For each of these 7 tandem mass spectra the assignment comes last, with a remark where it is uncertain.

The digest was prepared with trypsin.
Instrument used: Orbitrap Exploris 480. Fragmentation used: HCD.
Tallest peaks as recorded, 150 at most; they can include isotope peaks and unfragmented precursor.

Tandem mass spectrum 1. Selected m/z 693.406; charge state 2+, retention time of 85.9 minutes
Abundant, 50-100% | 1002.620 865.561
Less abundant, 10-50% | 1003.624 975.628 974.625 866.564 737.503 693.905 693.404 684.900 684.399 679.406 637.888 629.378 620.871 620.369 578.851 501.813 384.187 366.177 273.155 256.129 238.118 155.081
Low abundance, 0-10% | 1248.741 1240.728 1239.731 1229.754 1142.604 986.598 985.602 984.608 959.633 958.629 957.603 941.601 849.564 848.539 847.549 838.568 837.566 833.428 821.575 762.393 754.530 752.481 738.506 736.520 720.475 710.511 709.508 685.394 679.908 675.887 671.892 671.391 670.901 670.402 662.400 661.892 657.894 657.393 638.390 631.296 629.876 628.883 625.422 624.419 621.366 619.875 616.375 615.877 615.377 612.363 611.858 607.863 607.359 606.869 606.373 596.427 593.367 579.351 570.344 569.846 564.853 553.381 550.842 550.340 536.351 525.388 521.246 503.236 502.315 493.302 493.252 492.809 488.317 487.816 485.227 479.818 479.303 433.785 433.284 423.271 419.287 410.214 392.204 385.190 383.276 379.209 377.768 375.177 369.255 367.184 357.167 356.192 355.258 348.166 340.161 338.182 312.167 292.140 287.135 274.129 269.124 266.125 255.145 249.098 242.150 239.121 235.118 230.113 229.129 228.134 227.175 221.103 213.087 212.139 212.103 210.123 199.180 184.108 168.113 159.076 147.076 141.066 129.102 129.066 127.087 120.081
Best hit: QTGPLIGRQIFR - 90%
Fragment annotation: 120.081 [imm F] | 127.087 [int(GP-CO)] | 141.066 [int(TG-H2O)] | 155.081 [int(GP)] | 159.076 [int(TG)] | 199.180 [int(LI-CO)] | 212.103 [b2-H2O] | 213.087 [b2-NH3] | 227.175 [int(LI)] | 230.113 [b2] | 238.118 [int(TGP-H2O)] | 239.121 [int(TGP-H2O) isotope] | 242.150 [int(QI)] | 256.129 [int(TGP)] | 269.124 [b3-H2O] | 287.135 [b3] | 356.192 [a4] | 366.177 [b4-H2O] | 367.184 [b4-H2O isotope] | 384.187 [b4] | 385.190 [b4 isotope] | 493.302 [y8-NH3++] | 501.813 [y8++] | 502.315 [y8++ isotope] | 550.340 [y9++] | 550.842 [y9++ isotope] | 578.851 [y10++] | 579.351 [y10++ isotope] | 620.369 [y11-H2O++] | 620.871 [y11-H2O++ isotope] | 629.378 [y11++] | 629.876 [y11++ isotope] | 684.399 [p-H2O++] | 684.900 [p-H2O++ isotope] | 693.404 [p++] | 693.905 [p++ isotope] | 985.602 [y8-NH3] | 986.598 [y8-NH3 isotope] | 1002.620 [y8] | 1003.624 [y8 isotope] | 1239.731 [y11-H2O] | 1240.728 [y11-H2O isotope]

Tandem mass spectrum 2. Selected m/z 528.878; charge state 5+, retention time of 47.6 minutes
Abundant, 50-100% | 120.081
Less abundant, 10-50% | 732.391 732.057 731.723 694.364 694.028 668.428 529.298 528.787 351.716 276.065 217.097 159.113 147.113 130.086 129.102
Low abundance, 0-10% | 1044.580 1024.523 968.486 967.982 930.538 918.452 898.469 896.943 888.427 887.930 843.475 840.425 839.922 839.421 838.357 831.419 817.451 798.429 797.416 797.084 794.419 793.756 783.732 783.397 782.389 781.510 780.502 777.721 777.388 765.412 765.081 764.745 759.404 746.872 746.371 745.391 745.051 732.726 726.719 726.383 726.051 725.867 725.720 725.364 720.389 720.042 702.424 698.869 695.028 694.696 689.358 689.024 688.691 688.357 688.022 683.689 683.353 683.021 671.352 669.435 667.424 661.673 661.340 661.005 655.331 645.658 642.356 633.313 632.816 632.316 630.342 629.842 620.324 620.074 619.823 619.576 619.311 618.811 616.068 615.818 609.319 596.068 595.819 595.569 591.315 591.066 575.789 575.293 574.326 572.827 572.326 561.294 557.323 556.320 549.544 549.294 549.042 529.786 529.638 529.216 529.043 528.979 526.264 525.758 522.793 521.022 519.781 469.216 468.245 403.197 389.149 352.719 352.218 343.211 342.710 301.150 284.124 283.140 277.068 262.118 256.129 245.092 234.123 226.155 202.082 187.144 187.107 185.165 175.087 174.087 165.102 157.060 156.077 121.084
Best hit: FNSVLVYRHEHDVNIDSRSPKK - 99%
Fragment annotation: 120.081 [imm F] | 121.084 [imm F isotope] | 129.102 [y1-H2O] | 130.086 [y1-NH3] | 147.113 [y1] | 159.113 [int(SV-CO)] | 174.087 [int(NS-CO)] | 187.107 [int(SV)] | 202.082 [int(NS)] | 226.155 [int(PK)] | 234.123 [a2] | 245.092 [b2-NH3] | 262.118 [b2] | 283.140 [int(NSV-H2O)] | 301.150 [int(NSV)] | 342.710 [y6-H2O++] | 343.211 [y6-H2O++ isotope] | 351.716 [y6++] | 352.218 [y6++ isotope] | 352.719 [y6++ 2nd isotope] | 522.793 [y9++] | 572.326 [y10++] | 572.827 [y10++ isotope] | 629.842 [y11++] | 630.342 [y11++ isotope] | 642.356 [b6-H2O] | 661.005 [y16+++] | 661.340 [y16+++ isotope] | 661.673 [y16+++ 2nd isotope] | 694.028 [y17+++] | 694.364 [y17+++ isotope] | 694.696 [y17+++ 2nd isotope] | 695.028 [y17+++ 3rd isotope] | 702.424 [y6] | 731.723 [y18+++] | 732.057 [y18+++ isotope] | 732.391 [y18+++ 2nd isotope] | 732.726 [y18+++ 3rd isotope] | 764.745 [y19+++] | 765.081 [y19+++ isotope] | 765.412 [y19+++ 2nd isotope] | 793.756 [y20+++] | 817.451 [y7] | 831.419 [y14++] | 930.538 [y8] | 1044.580 [y9]

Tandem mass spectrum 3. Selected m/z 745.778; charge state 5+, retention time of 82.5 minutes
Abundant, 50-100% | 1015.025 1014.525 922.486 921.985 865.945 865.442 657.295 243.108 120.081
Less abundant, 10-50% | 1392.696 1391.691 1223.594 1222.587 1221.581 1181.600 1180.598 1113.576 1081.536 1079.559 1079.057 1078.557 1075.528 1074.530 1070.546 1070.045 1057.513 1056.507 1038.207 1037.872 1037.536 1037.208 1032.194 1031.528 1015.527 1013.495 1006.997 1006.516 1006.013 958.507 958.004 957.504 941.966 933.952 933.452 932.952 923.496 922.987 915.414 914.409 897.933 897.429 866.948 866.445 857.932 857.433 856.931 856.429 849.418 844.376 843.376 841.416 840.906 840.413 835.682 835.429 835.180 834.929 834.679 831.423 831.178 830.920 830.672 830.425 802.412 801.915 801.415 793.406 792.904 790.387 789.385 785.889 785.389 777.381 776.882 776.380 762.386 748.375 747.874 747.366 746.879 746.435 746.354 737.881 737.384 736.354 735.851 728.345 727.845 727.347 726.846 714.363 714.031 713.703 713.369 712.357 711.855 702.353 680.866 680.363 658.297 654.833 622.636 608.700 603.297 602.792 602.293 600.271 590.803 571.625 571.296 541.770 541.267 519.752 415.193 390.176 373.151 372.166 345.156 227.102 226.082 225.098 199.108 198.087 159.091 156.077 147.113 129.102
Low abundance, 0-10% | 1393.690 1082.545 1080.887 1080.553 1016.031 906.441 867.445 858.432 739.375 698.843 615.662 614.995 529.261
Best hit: QNFPETNVRTPEGVQNALQQNPRLHSYMQSLK - 90%
Fragment annotation: 120.081 [imm F] | 129.102 [y1-H2O] | 147.113 [y1] | 199.108 [int(TP)] | 225.098 [b2-H2O] | 226.082 [b2-NH3] | 227.102 [int(PE)] | 243.108 [b2] | 372.166 [b3-H2O] | 373.151 [b3-NH3] | 390.176 [b3] | 614.995 [y15+++] | 680.363 [y11++] | 680.866 [y11++ isotope] | 726.846 [b13-H2O++] | 727.347 [b13-NH3++] | 727.845 [b13-NH3++ isotope] | 728.345 [b13-NH3++ 2nd isotope] | 735.851 [b13++] | 736.354 [b13++ isotope] | 737.384 [y12++] | 737.881 [y12++ isotope] | 776.380 [b14-H2O++] | 776.882 [b14-H2O++ isotope] | 777.381 [b14-H2O++ 2nd isotope] | 785.389 [b14++] | 785.889 [b14++ isotope] | 792.904 [y13-NH3++] | 793.406 [y13-NH3++ isotope] | 801.415 [y13++] | 801.915 [y13++ isotope] | 802.412 [y13++ 2nd isotope] | 840.413 [b15-H2O++] | 849.418 [b15++] | 856.429 [y7] | 856.931 [y14-NH3++] | 857.433 [y14-NH3++ isotope] | 857.932 [y14-NH3++ 2nd isotope] | 858.432 [y14-NH3++ 3rd isotope] | 865.442 [y14++] | 865.945 [y14++ isotope] | 866.445 [y14++ 2nd isotope] | 866.948 [y14++ 3rd isotope] | 897.429 [b16-H2O++] | 897.933 [b16-H2O++ isotope] | 906.441 [b16++] | 921.985 [y15++] | 922.486 [y15++ isotope] | 922.987 [y15++ 2nd isotope] | 923.496 [y15++ 3rd isotope] | 932.952 [b17-H2O++] | 933.452 [b17-NH3++] | 933.952 [b17-NH3++ isotope] | 941.966 [b17++] | 957.504 [y16++] | 958.004 [y16++ isotope] | 958.507 [y16++ 2nd isotope] | 1006.013 [y17-NH3++] | 1006.516 [y17-NH3++ isotope] | 1014.525 [y17++] | 1015.025 [y17++ isotope] | 1015.527 [y17++ 2nd isotope] | 1016.031 [y17++ 3rd isotope] | 1037.208 [y27+++] | 1037.536 [y27+++ isotope] | 1037.872 [y27+++ 2nd isotope] | 1038.207 [y27+++ 3rd isotope] | 1070.045 [y18-NH3++] | 1070.546 [y18-NH3++ isotope] | 1078.557 [y18++] | 1079.057 [y18++ isotope] | 1079.559 [y18++ 2nd isotope]

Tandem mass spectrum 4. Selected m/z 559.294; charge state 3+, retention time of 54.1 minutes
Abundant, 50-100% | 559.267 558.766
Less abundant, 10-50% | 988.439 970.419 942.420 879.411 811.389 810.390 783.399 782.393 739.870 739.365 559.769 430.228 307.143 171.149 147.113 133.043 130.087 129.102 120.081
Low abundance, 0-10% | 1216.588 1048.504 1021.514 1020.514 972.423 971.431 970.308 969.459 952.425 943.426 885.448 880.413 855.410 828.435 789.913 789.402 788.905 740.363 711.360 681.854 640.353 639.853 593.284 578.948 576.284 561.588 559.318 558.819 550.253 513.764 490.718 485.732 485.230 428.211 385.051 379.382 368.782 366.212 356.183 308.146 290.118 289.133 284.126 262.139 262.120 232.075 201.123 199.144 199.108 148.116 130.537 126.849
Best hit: VVDLSDRAVQYPADK - 99%
Fragment annotation: 129.102 [y1-H2O] | 130.087 [y1-NH3] | 147.113 [y1] | 148.116 [y1 isotope] | 171.149 [a2] | 199.144 [b2] | 262.139 [y2] | 284.126 [int(PAD)] | 430.228 [y4] | 593.284 [y5] | 681.854 [y12++] | 739.365 [y13++] | 739.870 [y13++ isotope] | 788.905 [y14++] | 789.402 [y14++ isotope]

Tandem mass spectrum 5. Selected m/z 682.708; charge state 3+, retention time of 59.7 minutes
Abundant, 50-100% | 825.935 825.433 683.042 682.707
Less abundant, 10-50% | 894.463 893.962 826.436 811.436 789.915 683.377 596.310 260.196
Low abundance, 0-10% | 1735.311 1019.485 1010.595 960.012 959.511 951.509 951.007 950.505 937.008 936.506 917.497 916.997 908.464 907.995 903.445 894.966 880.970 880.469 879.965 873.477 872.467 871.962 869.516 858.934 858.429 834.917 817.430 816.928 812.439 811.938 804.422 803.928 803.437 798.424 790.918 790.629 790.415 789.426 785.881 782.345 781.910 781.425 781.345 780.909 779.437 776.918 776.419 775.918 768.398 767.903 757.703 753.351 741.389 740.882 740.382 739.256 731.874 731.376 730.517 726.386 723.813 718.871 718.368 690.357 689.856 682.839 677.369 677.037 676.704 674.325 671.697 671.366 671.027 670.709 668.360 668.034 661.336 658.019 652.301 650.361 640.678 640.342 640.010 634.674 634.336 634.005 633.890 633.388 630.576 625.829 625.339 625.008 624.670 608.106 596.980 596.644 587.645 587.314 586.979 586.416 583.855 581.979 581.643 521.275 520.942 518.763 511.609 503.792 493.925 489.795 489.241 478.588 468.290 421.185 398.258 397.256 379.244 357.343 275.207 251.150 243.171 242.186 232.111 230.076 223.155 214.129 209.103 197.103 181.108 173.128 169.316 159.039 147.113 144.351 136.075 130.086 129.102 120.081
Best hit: GRSSTYEVRLTQTVAHLK - 99%
Fragment annotation: 129.102 [y1-H2O] | 130.086 [y1-NH3] | 136.075 [imm Y] | 147.113 [y1] | 181.108 [int(AH-CO)] | 197.103 [b2-NH3] | 209.103 [int(AH)] | 214.129 [b2] | 223.155 [int(HL-CO)] | 242.186 [y2-H2O] | 243.171 [y2-NH3] | 251.150 [int(HL)] | 260.196 [y2] | 379.244 [y3-H2O] | 397.256 [y3] | 398.258 [y3 isotope] | 468.290 [y4] | 489.241 [b5] | 518.763 [b9++] | 583.855 [y10++] | 625.829 [b11++] | 633.388 [y11++] | 633.890 [y11++ isotope] | 652.301 [b6] | 676.704 [p-H2O+++] | 677.037 [p-NH3+++] | 677.369 [p-NH3+++ isotope] | 682.707 [p+++] | 683.042 [p+++ isotope] | 683.377 [p+++ 2nd isotope] | 689.856 [b12++] | 690.357 [b12++ isotope] | 731.376 [b13-H2O++] | 731.874 [b13-NH3++] | 740.382 [b13++] | 740.882 [b13++ isotope] | 741.389 [b13++ 2nd isotope] | 753.351 [a7] | 779.437 [y13++] | 780.909 [b14-H2O++] | 781.345 [b7] | 782.345 [b7 isotope] | 789.915 [b14++] | 790.415 [b14++ isotope] | 790.918 [b14++ 2nd isotope] | 825.433 [b15++] | 825.935 [b15++ isotope] | 826.436 [b15++ 2nd isotope] | 893.962 [b16++] | 894.463 [b16++ isotope] | 894.966 [b16++ 2nd isotope] | 907.995 [y16-H2O++] | 916.997 [y16++] | 917.497 [y16++ isotope] | 950.505 [b17++] | 951.007 [b17++ isotope] | 951.509 [b17++ 2nd isotope] | 1010.595 [y9] | 1019.485 [b9-NH3]

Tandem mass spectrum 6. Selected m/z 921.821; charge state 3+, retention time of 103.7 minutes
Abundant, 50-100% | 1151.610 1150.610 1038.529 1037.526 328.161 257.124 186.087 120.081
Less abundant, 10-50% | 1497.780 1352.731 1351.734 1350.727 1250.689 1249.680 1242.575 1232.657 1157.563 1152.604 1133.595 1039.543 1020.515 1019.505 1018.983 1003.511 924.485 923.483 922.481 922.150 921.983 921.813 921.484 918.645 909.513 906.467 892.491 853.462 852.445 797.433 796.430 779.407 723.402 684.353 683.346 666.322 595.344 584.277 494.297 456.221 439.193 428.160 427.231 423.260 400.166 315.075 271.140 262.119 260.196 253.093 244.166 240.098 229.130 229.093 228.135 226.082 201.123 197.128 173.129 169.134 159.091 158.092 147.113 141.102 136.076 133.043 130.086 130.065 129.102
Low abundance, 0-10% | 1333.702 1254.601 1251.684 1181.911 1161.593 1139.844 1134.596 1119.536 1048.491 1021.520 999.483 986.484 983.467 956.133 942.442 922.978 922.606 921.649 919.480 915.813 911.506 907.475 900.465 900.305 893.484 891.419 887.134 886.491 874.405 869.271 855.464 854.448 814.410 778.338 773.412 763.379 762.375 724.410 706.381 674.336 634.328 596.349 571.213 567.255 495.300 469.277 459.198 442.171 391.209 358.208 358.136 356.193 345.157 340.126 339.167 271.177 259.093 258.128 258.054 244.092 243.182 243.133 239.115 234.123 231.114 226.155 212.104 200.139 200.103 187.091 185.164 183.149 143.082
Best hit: NAAAQQVLLENNFTVINAEQTAYLK - 90%
Fragment annotation: 120.081 [imm F] | 129.102 [y1-H2O] | 130.086 [y1-NH3] | 136.076 [imm Y] | 143.082 [int(AA)] | 147.113 [y1] | 158.092 [a2] | 173.129 [int(TV-CO)] | 186.087 [b2] | 187.091 [b2 isotope] | 200.103 [int(AQ)] | 200.139 [int(QV-CO)] | 201.123 [int(TV)] | 226.082 [int(EN-H2O)] | 228.135 [int(QV)] | 229.093 [int(NN)] | 229.130 [a3] | 234.123 [int(NF-CO)] | 239.115 [b3-H2O] | 240.098 [b3-NH3] | 243.133 [int(LE)] | 244.092 [int(EN)] | 257.124 [b3] | 258.128 [b3 isotope] | 260.196 [y2] | 262.119 [int(NF)] | 271.140 [int(AAQ)] | 328.161 [b4] | 340.126 [int(ENN-H2O)] | 356.193 [int(QQV)] | 358.136 [int(ENN)] | 423.260 [y3] | 427.231 [int(AQQV)] | 439.193 [b5-NH3] | 456.221 [b5] | 469.277 [int(QQVL)] | 494.297 [y4] | 495.300 [y4 isotope] | 567.255 [b6-NH3] | 584.277 [b6] | 595.344 [y5] | 596.349 [y5 isotope] | 666.322 [b7-NH3] | 683.346 [b7] | 684.353 [b7 isotope] | 706.381 [y6-NH3] | 723.402 [y6] | 724.410 [y6 isotope] | 779.407 [b8-NH3] | 796.430 [b8] | 797.433 [b8 isotope] | 852.445 [y7] | 892.491 [b9-NH3] | 909.513 [b9] | 915.813 [p-H2O+++] | 921.813 [p+++] | 922.150 [p+++ isotope] | 922.481 [p+++ 2nd isotope] | 923.483 [y8] | 924.485 [y8 isotope] | 1019.505 [y9-H2O] | 1020.515 [y9-H2O isotope] | 1021.520 [y9-H2O 2nd isotope] | 1037.526 [y9] | 1038.529 [y9 isotope] | 1150.610 [y10] | 1151.610 [y10 isotope] | 1152.604 [y10 2nd isotope] | 1232.657 [y11-NH3] | 1249.680 [y11] | 1250.689 [y11 isotope] | 1251.684 [y11 2nd isotope] | 1333.702 [y12-NH3] | 1350.727 [y12] | 1351.734 [y12 isotope] | 1352.731 [y12 2nd isotope] | 1497.780 [y13]

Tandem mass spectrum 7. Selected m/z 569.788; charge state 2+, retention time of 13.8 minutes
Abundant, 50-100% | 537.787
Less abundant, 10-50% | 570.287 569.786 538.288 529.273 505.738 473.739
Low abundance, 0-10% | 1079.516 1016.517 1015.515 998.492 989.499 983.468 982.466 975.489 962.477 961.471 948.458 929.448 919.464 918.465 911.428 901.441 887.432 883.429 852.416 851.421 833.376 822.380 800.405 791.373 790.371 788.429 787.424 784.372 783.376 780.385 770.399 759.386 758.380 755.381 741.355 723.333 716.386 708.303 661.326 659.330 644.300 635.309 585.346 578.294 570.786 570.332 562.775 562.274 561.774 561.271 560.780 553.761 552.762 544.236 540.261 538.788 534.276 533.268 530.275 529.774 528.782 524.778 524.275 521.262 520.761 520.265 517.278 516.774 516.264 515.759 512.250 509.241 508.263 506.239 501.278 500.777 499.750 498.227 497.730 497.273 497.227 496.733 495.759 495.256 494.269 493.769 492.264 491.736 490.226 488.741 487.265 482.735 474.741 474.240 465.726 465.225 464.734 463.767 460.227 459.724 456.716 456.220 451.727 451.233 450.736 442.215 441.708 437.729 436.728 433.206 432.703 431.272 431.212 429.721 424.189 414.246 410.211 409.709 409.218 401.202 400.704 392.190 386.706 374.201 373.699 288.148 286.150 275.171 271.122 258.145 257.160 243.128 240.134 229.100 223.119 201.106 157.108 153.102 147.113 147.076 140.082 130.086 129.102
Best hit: RMAMAM(+15.99)RQK - 70% / RMAM(+15.99)AMRQK - 10% / RM(+15.99)AMAMRQK - 10%
Positional isomers that this scan does not fully resolve.
Fragment annotation under the best match: 129.102 [y1-H2O] | 130.086 [y1-NH3] | 147.113 [y1] | 257.160 [y2-H2O] | 258.145 [y2-NH3] | 271.122 [b2-NH3] | 275.171 [y2] | 288.148 [b2] | 414.246 [y3-NH3] | 424.189 [b7-NH3++] | 431.272 [y3] | 432.703 [b7++] | 433.206 [b7++ isotope] | 490.226 [b4] | 491.736 [y8++] | 496.733 [b8++] | 533.268 [a5] | 534.276 [a5 isotope] | 537.787 [p-CH4SO++] | 538.288 [p-CH4SO++ isotope] | 538.788 [p-CH4SO++ 2nd isotope] | 544.236 [b5-NH3] | 560.780 [p-H2O++] | 561.271 [b5] | 562.274 [b5 isotope] | 569.786 [p++] | 570.287 [p++ isotope] | 570.786 [p++ 2nd isotope] | 585.346 [y5-CH4SO] | 644.300 [b6-CH4SO] | 708.303 [b6] | 716.386 [y6-CH4SO] | 780.385 [y6] | 787.424 [y7-CH4SO] | 788.429 [y7-CH4SO isotope] | 800.405 [b7-CH4SO] | 851.421 [y7] | 918.465 [y8-CH4SO] | 919.464 [y8-CH4SO isotope] | 982.466 [y8] | 983.468 [y8 isotope]